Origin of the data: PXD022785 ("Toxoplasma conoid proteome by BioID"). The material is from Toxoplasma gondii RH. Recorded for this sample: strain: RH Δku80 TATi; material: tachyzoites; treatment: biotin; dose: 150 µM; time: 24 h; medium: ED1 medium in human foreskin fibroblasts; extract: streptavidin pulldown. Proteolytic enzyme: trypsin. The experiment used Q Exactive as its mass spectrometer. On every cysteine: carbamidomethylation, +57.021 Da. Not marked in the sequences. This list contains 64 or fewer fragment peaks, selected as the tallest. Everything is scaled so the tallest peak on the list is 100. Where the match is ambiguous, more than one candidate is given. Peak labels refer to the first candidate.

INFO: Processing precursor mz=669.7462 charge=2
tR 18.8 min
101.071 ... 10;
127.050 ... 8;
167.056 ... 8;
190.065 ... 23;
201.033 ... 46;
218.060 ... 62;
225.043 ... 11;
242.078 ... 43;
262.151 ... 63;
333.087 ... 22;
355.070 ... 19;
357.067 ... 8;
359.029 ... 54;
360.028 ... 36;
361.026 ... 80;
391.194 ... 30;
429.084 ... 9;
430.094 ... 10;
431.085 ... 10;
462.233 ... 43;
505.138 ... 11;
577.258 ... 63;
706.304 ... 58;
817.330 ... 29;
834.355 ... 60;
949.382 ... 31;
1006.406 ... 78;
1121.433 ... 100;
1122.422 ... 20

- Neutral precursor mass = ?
  First m/z − 1.00728, then × 2: 1337.478 Da.

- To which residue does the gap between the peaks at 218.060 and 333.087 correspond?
  Here the gap is 115.027, a match for aspartate (D) with its residue mass of 115.027.

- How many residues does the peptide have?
  It contains 12 residues.

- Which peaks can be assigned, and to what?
  262.151 [y2 +SR], 391.194 [y3 +E], 462.233 [y4 +A], 577.258 [y5 +D], 706.304 [y6 +E], 834.355 [y7 +Q], 949.382 [y8 +D], 1006.406 [y9 +G], 1121.433 [y10 +D], 218.060 [b2 +GC], 333.087 [b3 +D], 505.138 [b5 +GD], 817.330 [y7-NH3], 190.065 [a2], 101.071 [immonium Q]

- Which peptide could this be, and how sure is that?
  GCDGDQEDAESR (prob. 0.99)

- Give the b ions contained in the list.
  b2, b3 and b5.